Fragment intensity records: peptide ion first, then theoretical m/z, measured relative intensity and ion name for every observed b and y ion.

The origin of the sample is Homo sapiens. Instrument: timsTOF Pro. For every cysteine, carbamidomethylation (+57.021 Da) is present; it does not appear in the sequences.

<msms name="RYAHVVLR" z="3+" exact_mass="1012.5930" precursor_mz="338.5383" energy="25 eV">
<peakList>
<Peak mz="391.209" intensity="1.000" label="b_3"/>
<Peak mz="486.340" intensity="0.860" label="y_4"/>
<Peak mz="528.268" intensity="0.807" label="b_4"/>
<Peak mz="387.271" intensity="0.796" label="y_3"/>
<Peak mz="320.172" intensity="0.581" label="b_2"/>
<Peak mz="288.203" intensity="0.365" label="y_2"/>
<Peak mz="623.399" intensity="0.323" label="y_5"/>
<Peak mz="627.336" intensity="0.269" label="b_5"/>
</peakList>
</msms>

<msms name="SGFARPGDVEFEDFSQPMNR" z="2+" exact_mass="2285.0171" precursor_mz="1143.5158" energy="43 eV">
<peakList>
<Peak mz="879.414" intensity="1.000" label="y_7"/>
<Peak mz="788.369" intensity="0.807" label="b_8"/>
<Peak mz="1123.484" intensity="0.790" label="y_9"/>
<Peak mz="1163.548" intensity="0.737" label="b_11"/>
<Peak mz="519.267" intensity="0.649" label="b_5"/>
<Peak mz="1498.663" intensity="0.193" label="y_12"/>
</peakList>
</msms>

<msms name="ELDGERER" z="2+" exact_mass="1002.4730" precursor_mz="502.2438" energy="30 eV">
<peakList>
<Peak mz="243.134" intensity="1.000" label="b_2"/>
<Peak mz="700.326" intensity="0.576" label="b_6"/>
<Peak mz="761.354" intensity="0.500" label="y_6"/>
<Peak mz="304.162" intensity="0.481" label="y_2"/>
<Peak mz="829.369" intensity="0.226" label="b_7"/>
<Peak mz="460.263" intensity="0.217" label="y_3"/>
<Peak mz="358.161" intensity="0.198" label="b_3"/>
<Peak mz="589.305" intensity="0.132" label="y_4"/>
<Peak mz="646.327" intensity="0.123" label="y_5"/>
</peakList>
</msms>